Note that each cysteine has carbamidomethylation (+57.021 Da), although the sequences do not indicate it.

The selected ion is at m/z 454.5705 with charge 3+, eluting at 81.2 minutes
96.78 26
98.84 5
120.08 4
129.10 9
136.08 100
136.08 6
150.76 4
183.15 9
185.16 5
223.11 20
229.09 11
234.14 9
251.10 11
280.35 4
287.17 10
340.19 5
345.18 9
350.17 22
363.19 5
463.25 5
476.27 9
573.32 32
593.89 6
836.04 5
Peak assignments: 129.10 = y1-H2O, 136.08 = immonium Y, 223.11 = a2, 234.14 = y2, 251.10 = b2, 287.17 = y5++, 340.19 = internal PIE, 345.18 = y3-H2O, 350.17 = b3, 363.19 = y3, 463.25 = b4, 476.27 = y4, 573.32 = y5
Call: SYVLYYPIESK, probability 0.99
Modifications: none | Elemental formula: C66H96N12O19 | Theoretical neutral mass: 1360.6915 Da | Error: -1.3 ppm | Matched intensity: 74% | Bond coverage: 7 of 10 | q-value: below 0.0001 | Species: Bacillus subtilis | Precursor neutral mass: 1360.690 Da | Stretches of unproven order: S1-Y2, S10-K11

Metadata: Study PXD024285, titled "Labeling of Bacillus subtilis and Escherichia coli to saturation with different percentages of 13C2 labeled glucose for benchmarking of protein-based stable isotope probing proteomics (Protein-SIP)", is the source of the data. The study covers Escherichia coli and Bacillus subtilis subsp. subtilis 6051-HGW. Protease used: trypsin. Measured on Q Exactive Plus (HCD).